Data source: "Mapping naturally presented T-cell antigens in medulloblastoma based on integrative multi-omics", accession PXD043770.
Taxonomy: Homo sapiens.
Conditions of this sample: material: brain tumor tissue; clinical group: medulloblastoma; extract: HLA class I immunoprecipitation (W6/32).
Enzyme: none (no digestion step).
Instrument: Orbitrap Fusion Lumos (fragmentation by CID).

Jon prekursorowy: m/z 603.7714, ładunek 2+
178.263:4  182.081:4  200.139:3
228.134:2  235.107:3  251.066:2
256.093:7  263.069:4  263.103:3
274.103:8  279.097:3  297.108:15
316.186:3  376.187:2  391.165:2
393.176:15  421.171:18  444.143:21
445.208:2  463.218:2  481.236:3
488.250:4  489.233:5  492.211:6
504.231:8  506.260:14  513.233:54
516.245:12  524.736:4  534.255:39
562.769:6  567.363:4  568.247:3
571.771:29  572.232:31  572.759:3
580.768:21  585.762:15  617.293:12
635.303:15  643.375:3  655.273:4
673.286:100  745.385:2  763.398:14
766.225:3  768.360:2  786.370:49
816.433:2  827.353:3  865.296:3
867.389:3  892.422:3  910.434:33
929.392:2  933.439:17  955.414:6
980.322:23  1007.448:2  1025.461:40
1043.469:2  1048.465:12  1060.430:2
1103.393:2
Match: ASDFITKM[Oxidation]DY
Conf.: confident
Calculated monoisotopic mass: 1205.5274 Da; Explained intensity: 82%; Bond coverage: 9 of 9; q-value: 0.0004; Protein: Gelsolin (GSN, P06396); Position in protein: 362-371; Species: Homo sapiens; Measured neutral mass: 1205.528 Da; Order not fixed by the main ion series: none
Fragment ions:
178.263:4[unknown]  182.081:4[y1]  200.139:3[unknown]
228.134:2[unknown]  235.107:3[internal-DF-CO]  251.066:2[unknown]
256.093:7[b3-H2O]  263.069:4[internal-M[Oxidation]D]  263.103:3[internal-DF]
274.103:8[b3]  279.097:3[y2-H2O]  297.108:15[y2]
316.186:3[unknown]  376.187:2[internal-DFI]  391.165:2[internal-KM[Oxidation]D]
393.176:15[a4]  421.171:18[b4]  444.143:21[y3]
445.208:2[unknown]  463.218:2[internal-SDFI]  481.236:3[unknown]
488.250:4[unknown]  489.233:5[unknown]  492.211:6[internal-TKM[Oxidation]D]
504.231:8[b9-H2O^2]  506.260:14[a5]  513.233:54[b9^2]
516.245:12[b5-H2O]  524.736:4[y8^2]  534.255:39[b5]
562.769:6[unknown]  567.363:4[unknown]  568.247:3[y9^2]
571.771:29[parent-CH4SO^2]  572.232:31[y4]  572.759:3[unknown]
580.768:21[unknown]  585.762:15[unknown]  617.293:12[b6-H2O]
635.303:15[b6]  643.375:3[unknown]  655.273:4[y5-H2O]
673.286:100[y5]  745.385:2[b7-H2O]  763.398:14[b7]
766.225:3[unknown]  768.360:2[y6-H2O]  786.370:49[y6]
816.433:2[unknown]  827.353:3[unknown]  865.296:3[unknown]
867.389:3[unknown]  892.422:3[b8-H2O]  910.434:33[b8]
929.392:2[unknown]  933.439:17[y7]  955.414:6[unknown]
980.322:23[unknown]  1007.448:2[b9-H2O]  1025.461:40[b9]
1043.469:2[unknown]  1048.465:12[y8]  1060.430:2[unknown]
1103.393:2[unknown]